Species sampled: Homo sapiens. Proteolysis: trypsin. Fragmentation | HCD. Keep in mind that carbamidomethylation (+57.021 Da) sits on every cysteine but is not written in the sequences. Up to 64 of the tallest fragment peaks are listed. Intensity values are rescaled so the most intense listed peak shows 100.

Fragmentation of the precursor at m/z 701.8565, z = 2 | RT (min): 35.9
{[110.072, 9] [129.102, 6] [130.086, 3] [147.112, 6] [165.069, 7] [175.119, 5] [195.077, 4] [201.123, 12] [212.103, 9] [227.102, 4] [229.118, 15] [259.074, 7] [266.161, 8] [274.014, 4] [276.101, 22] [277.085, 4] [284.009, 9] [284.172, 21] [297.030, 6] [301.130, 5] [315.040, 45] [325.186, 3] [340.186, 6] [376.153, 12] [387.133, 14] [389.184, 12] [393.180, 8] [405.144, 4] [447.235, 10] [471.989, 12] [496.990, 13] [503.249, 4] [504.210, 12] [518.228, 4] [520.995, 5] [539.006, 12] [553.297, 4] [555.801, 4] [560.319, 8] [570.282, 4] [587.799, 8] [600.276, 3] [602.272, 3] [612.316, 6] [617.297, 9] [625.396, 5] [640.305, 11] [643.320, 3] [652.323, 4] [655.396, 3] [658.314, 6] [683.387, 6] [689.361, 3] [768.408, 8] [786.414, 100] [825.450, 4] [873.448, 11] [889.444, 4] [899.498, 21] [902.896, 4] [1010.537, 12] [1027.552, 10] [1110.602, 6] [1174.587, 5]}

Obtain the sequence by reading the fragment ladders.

Precursor record: m/z 701.8565 | charge 2+ | neutral mass 1401.698 Da.

We read the y series from the C-terminus, starting from water plus a proton (19.018):
y1 147.112: +128.094 = K
y2 284.172: +137.060 = H
y3 447.235: +163.063 = Y
y4 560.319: +113.084 = L/I
y5 689.361: +129.042 = E
y6 786.414: +97.053 = P
y7 899.498: +113.084 = L/I
y8 1027.552: +128.054 = Q
y9 1174.587: +147.035 = M(+15.99)
The whole peptide (MH+) lies 228.12 above the last y ion, matching a gap (could be D + L/I, or E + V, in either order)

Stepping through the b ions from the N-terminus, beginning from a proton (1.007):
b2 229.118: +228.111 = a gap (could be D + L/I, or E + V, or M + P, in either order)
b3 376.153: +147.035 = M(+15.99)
b4 504.210: +128.057 = Q
b5 617.297: +113.087 = L/I

Reading, N- to C-terminus: [gap 228.111]M[Oxidation]QLPELYHK (unresolved stretches are given as masses). I and L are not distinguished.

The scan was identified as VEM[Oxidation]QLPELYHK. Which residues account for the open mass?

- VE: calculated 228.111, observed 228.111
Its calculated mass is 1401.696 Da, and the precursor gives 1401.698.

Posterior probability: 99%
Matched peaks: {"imm(H)": 110.072, "y1-18": 129.102, "y1-17": 130.086, "y1": 147.112, "a2": 201.123, "internal PE": 227.102, "b2": 229.118, "internal EM[Oxidation]-18": 259.074, "y2-18": 266.161, "internal M[Oxidation]Q": 276.101, "internal EM[Oxidation]": 277.085, "y2": 284.172, "internal YH": 301.130, "internal LPE": 340.186, "b3": 376.153, "internal EM[Oxidation]Q-18": 387.133, "internal M[Oxidation]QL": 389.184, "internal EM[Oxidation]Q": 405.144, "y3": 447.235, "internal PELY": 503.249, "b4": 504.210, "internal EM[Oxidation]QL": 518.228, "b5-64": 553.297, "y9-64^2": 555.801, "y4": 560.319, "y9^2": 587.799, "b5": 617.297, "internal PELYH": 640.305, "y10-18^2": 643.320, "y10^2": 652.323, "y5": 689.361, "y6-18": 768.408, "y6": 786.414, "y7": 899.498, "y8-17": 1010.537, "y8": 1027.552, "y9": 1174.587}